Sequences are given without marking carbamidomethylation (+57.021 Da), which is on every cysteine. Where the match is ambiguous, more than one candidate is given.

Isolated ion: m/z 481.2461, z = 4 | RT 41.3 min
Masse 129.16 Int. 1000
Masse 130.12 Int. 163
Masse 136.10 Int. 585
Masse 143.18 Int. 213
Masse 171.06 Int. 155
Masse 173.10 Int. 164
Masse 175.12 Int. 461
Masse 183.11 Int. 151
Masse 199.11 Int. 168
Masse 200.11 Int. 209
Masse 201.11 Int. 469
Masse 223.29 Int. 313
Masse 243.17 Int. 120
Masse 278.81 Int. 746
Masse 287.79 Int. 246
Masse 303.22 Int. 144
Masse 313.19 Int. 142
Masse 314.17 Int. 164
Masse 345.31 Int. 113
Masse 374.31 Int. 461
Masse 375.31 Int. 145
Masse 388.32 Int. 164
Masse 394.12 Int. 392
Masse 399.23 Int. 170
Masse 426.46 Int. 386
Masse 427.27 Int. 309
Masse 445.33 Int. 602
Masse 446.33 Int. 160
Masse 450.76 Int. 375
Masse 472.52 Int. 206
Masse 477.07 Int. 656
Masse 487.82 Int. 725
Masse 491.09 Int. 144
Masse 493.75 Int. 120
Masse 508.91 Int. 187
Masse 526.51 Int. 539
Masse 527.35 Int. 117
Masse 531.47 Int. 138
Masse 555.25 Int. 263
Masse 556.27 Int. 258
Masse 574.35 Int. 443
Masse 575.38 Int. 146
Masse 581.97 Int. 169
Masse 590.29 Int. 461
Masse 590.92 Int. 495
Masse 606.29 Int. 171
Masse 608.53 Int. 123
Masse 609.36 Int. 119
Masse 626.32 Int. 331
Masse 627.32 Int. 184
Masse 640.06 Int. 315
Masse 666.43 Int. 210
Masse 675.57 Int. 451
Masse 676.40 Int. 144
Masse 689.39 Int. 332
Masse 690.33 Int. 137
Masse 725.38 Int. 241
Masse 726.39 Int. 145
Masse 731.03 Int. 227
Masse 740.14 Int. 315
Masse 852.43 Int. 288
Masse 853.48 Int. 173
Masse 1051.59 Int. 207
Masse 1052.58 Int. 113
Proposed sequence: QSDLEAVKAQYDEAAKR
ID confidence: 99%
Lower-ranked matches: none close
PTMs: none; Elemental formula: C81H132N24O30; Mass error: +0.6 ppm; Explained intensity: 55%; Bond coverage: 14 of 16; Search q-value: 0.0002; Neutral mass: 1920.955 Da; Residues whose order the peaks leave open: Q1-D3
Fragment assignments: imm. Y 136.10, y1 175.12, b2-NH3 199.11, y4++ 223.29, y5++ 287.79, y2 303.22, b3-H2O 313.19, y6++ or y9-H2O+++ 345.31, y3 374.31, y3 iso1 375.31, y10+++ 394.12, y4 445.33, y4 iso1 446.33, y12+++ 450.76, precursor-H2O++++ 477.07, y8++ 491.09, y13+++ 493.75, y9++ 526.51, y14+++ 531.47, b5-H2O 555.25, y5 574.35, y5 iso1 575.38, y10++ 590.29, b11-H2O++ 608.53, b6-H2O 626.32, y11++ 640.06, y12++ 675.57, y6 689.39, y6 iso1 690.33, b7-H2O 725.38, y13++ 740.14, y7 852.43, y9 1051.59

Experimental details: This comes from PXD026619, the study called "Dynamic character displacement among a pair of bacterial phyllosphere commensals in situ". Species listed for the study: Rhizobium sp. Leaf68 and Sphingomonas sp. Leaf257. Two leaf commensal bacteria, Sphingomonas Leaf257 and Rhizobium Leaf68, were recovered from Arabidopsis phyllosphere after mono- or co-colonization and their proteomes compared. Growth on agar served as a reference to in planta conditions. The aim was to test whether co-occurrence shifts proteome allocation. Proteins were cut into peptides with trypsin. Data were collected with HCD fragmentation on Orbitrap Fusion. Fragment m/z values are accurate only to about 0.5.